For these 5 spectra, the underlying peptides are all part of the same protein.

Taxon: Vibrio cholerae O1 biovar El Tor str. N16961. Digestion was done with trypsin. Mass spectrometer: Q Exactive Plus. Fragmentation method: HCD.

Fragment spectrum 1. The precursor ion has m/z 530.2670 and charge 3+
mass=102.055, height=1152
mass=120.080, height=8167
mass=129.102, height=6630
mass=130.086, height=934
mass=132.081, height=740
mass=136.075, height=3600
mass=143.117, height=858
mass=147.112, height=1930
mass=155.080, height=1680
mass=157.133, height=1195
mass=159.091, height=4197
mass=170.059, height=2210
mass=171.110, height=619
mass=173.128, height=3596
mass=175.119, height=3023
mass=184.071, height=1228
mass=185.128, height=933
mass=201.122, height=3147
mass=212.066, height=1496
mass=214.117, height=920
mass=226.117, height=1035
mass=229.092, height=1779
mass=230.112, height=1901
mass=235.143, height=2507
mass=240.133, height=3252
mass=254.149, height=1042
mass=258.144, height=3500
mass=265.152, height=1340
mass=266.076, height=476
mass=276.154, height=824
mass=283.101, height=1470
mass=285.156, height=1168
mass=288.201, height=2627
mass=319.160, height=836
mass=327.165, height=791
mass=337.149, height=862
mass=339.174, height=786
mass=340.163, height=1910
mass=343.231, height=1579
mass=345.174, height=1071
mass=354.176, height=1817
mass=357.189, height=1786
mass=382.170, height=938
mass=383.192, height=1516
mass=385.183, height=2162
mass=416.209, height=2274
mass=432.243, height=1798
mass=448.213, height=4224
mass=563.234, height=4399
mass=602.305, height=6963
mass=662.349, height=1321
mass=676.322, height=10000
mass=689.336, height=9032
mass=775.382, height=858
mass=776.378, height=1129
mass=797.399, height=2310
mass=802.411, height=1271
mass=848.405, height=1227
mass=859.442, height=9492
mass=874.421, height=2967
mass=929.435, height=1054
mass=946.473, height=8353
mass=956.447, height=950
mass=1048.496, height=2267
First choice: NNALKAEGDFPGVEK (0.99)
Identified fragments: 147.112 y1, 276.154 y2, 432.243 y4, 265.152 y5^2, 848.405 y8, 1048.496 y10, 229.092 b2, 129.102 y1-H2O, 130.086 y1-NH3, 258.144 y2-H2O, 212.066 b2-NH3, 283.101 b3-NH3, 448.213 b9-H2O^2, 102.055 Imm-E, 120.080 Imm-F

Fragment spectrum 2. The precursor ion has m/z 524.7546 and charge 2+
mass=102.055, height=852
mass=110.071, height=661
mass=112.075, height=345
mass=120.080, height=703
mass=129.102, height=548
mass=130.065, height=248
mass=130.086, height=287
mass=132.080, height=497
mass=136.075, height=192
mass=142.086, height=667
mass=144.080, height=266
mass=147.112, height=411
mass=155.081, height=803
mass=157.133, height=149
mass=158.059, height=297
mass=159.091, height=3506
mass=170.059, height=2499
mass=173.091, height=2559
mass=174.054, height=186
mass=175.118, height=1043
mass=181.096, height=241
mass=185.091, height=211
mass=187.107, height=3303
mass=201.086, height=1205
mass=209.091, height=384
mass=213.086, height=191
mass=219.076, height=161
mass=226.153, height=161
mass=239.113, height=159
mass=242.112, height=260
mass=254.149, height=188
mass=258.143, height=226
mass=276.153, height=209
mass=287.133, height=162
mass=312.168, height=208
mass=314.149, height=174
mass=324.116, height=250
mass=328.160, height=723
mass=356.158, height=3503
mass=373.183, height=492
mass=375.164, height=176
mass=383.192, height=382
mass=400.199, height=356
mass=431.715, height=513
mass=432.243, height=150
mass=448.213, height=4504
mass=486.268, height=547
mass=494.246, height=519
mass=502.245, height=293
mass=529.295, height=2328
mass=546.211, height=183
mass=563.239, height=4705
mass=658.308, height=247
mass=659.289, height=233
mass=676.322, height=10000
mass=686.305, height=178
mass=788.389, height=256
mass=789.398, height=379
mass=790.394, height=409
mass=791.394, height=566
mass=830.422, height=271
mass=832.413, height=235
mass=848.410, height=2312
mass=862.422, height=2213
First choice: AEGDFPGVEK (0.90)
Identified fragments: 147.112 y1, 276.153 y2, 432.243 y4, 529.295 y5, 791.394 y7, 848.410 y8, 201.086 b2, 129.102 y1-H2O, 130.086 y1-NH3, 258.143 y2-H2O, 173.091 a2, 102.055 Imm-E, 120.080 Imm-F

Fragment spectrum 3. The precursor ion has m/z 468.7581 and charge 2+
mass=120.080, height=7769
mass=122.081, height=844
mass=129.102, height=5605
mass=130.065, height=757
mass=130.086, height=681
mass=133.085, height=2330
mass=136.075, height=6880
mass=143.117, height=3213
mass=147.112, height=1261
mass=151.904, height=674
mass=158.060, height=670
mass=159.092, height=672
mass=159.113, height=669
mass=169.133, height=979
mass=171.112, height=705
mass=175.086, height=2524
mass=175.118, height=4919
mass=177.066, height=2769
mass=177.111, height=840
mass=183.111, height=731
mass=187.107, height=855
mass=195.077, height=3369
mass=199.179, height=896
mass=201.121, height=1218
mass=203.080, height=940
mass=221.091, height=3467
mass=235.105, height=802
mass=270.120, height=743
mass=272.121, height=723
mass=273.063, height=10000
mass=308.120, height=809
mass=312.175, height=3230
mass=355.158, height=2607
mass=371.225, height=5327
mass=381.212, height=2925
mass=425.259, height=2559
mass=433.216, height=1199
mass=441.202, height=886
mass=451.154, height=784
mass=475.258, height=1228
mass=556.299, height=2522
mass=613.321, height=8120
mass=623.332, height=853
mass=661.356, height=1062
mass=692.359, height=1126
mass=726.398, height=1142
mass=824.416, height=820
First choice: [Gln->pyro-Glu]-QVLGMIHR (0.99)
Identified fragments: 175.118 y1, 312.175 y2, 425.259 y3, 556.299 y4, 613.321 y5, 726.398 y6, 381.212 b4, 183.111 a2

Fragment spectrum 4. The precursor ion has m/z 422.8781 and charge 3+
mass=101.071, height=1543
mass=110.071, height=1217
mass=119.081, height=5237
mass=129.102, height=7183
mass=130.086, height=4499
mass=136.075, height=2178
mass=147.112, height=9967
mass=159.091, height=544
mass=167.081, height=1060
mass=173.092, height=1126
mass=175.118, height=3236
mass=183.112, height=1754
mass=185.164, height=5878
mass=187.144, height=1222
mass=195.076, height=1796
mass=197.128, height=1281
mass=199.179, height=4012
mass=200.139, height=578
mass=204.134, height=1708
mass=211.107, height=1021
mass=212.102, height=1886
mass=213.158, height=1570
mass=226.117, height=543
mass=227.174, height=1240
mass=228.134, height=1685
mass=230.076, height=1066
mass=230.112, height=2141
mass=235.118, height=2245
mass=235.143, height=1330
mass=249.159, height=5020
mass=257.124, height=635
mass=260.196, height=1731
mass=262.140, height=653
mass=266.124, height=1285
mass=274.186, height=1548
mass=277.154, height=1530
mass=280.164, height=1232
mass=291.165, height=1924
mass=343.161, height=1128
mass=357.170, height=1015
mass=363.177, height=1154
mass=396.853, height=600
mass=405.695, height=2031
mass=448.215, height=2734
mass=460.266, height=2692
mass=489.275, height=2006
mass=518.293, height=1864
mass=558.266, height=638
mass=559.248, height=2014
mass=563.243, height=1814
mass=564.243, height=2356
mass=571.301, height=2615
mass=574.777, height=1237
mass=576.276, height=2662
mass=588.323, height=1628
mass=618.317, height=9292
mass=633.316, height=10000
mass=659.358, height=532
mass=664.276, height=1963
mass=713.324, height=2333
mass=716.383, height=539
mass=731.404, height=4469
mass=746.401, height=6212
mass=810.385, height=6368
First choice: TQLNPHQWDK (0.99)
Identified fragments: 147.112 y1, 262.140 y2, 448.215 y3, 576.276 y4, 713.324 y5, 357.170 y5^2, 810.385 y6, 405.695 y6^2, 230.112 b2, 129.102 y1-H2O, 130.086 y1-NH3, 558.266 y4-H2O, 559.248 y4-NH3, 574.777 y9-NH3^2, 212.102 b2-H2O, 363.177 internal PHQ, 664.276 internal PHQWD, 101.071 Imm-Q, 110.071 Imm-H, 159.091 Imm-W

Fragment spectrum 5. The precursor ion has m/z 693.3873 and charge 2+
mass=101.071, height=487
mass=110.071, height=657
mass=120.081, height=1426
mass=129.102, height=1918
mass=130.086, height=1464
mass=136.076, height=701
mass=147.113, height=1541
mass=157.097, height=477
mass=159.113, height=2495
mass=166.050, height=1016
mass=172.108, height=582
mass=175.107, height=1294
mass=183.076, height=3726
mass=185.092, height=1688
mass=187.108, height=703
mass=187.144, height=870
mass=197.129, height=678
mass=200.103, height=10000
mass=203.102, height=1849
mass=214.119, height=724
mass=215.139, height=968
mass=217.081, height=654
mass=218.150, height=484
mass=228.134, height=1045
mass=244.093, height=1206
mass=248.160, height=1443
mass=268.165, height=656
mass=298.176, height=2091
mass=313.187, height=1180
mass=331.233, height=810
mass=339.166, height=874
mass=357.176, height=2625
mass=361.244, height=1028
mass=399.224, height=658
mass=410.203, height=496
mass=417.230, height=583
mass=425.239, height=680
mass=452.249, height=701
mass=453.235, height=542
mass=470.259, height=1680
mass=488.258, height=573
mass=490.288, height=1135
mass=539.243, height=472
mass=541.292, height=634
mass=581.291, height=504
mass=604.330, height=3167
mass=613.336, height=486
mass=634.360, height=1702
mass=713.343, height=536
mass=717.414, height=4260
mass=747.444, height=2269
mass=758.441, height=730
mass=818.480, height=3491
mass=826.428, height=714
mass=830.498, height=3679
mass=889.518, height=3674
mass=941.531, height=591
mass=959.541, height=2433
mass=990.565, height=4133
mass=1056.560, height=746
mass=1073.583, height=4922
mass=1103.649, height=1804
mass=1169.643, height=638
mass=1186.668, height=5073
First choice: AQLNELLNELTK (0.99)
Identified fragments: 147.113 y1, 248.160 y2, 361.244 y3, 490.288 y4, 604.330 y5, 717.414 y6, 830.498 y7, 959.541 y8, 1073.583 y9, 1186.668 y10, 200.103 b2, 313.187 b3, 129.102 y1-H2O, 130.086 y1-NH3, 941.531 y8-H2O, 1056.560 y9-NH3, 1169.643 y10-NH3, 183.076 b2-NH3, 410.203 b4-NH3, 539.243 b5-NH3, 172.108 a2, 187.144 internal LT-CO, 197.129 internal LT-H2O, 215.139 internal LT, 228.134 internal LN, 244.093 internal NE, 339.166 internal LNE-H2O, 357.176 internal LNE, 470.259 internal LNEL, 101.071 Imm-Q

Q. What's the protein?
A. Glutamate decarboxylase, putative (VC_1149, Q9KSV7).

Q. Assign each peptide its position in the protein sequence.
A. QVLGMIHR (138-145), NNALKAEGDFPGVEK (186-200), AEGDFPGVEK (191-200), AQLNELLNELTK (460-471), TQLNPHQWDK (488-497).

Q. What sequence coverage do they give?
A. In residues: 45 of 548, or 8%.